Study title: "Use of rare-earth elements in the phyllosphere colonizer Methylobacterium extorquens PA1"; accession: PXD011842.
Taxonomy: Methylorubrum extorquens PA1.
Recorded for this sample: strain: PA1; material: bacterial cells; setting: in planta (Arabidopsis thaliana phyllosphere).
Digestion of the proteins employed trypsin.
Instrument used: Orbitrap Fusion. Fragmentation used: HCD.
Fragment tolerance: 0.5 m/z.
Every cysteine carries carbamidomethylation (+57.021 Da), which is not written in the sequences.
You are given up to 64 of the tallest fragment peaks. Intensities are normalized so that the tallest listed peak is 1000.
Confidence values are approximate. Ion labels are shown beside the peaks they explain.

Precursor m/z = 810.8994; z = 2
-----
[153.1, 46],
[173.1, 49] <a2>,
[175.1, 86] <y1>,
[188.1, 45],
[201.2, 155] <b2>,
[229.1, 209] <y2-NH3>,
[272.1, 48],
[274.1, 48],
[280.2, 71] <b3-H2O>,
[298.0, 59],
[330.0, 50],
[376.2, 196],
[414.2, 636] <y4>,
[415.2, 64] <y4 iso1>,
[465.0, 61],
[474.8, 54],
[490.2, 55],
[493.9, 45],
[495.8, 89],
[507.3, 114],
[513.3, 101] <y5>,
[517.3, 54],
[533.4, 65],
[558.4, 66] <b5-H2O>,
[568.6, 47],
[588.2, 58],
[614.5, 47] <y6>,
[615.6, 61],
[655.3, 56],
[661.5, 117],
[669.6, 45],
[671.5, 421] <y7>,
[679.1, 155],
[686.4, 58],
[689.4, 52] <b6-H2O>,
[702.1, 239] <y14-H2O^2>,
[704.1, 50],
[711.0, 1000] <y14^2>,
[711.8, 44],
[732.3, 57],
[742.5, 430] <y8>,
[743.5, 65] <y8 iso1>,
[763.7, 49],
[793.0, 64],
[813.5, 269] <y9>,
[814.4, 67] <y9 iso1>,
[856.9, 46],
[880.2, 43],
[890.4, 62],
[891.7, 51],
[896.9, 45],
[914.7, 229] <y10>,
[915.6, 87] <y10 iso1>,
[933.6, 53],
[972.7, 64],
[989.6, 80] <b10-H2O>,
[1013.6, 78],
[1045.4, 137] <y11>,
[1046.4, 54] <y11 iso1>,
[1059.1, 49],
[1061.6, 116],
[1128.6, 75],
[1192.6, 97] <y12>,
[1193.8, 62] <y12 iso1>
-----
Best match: SLPMM(ox)MTAAGTVPAAR (fairly high) or SLPM(ox)MMTAAGTVPAAR (very low) or SLPMMM(ox)TAAGTVPAAR (very low)
Molecular formula: C67H117N19O21S3
Calculated monoisotopic mass: 1619.7834 Da
Error: +0.5 ppm
Neutral mass: 1619.784 Da